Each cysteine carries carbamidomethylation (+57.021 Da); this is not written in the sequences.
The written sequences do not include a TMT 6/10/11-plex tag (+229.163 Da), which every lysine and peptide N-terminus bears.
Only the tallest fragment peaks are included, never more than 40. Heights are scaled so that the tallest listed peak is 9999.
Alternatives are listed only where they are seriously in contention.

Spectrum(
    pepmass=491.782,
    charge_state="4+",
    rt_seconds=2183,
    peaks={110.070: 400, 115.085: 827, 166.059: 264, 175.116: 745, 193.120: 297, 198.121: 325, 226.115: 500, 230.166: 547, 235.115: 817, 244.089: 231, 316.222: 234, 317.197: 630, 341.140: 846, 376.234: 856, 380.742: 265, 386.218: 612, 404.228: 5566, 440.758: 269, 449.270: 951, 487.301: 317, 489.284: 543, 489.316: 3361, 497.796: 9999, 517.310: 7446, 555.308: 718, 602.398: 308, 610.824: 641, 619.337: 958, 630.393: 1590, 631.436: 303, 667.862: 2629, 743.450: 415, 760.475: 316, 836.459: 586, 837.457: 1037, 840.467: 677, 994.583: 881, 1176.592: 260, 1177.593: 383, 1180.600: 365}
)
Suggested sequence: SSIIPQDPHEVKR
Probability: 99%
Runners-up: none
Mods: only the fixed ones
Calculated monoisotopic mass: 1963.1257 Da
Intensity explained: 90%
Backbone bonds with an ion: 11 of 12
From protein: DmX-like protein 2 (Dmxl2, Q8BPN8)
Residues: 205-217
Observed mass: 1963.099 Da
Assigned peaks:
y1 175.12
y3 631.44
y3(2+) 316.22
y4 760.48
y4(2+) 380.74
y5(2+) 449.27
y6 994.58
y6(2+) 497.80
y7(2+) 555.31
y8(2+) 619.34
y9(2+) 667.86
b1 317.20
b2 404.23
b3 517.31
b4 630.39
y4-17 743.45
y5-17(2+) 440.76
y6-17(2+) 489.28
y8-17(2+) 610.82
b2-18 386.22
a2 376.23
a3 489.32
a4 602.40
PQ-28 internal 198.12
PQ internal 226.12
PH internal 235.12
QD internal 244.09
PQD internal 341.14
H immonium 110.07
tag ion 230.17

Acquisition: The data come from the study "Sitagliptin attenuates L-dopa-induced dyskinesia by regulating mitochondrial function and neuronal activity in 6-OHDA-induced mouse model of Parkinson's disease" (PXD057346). The material is from Mus musculus. The sample: run type: fraction series; material: striatum; mixed conditions: vehicle + L-dopa and sitagliptin + L-dopa; fraction: fraction 01. Digested with trypsin. MS2 spectra: HCD, acquired on Orbitrap Exploris 240.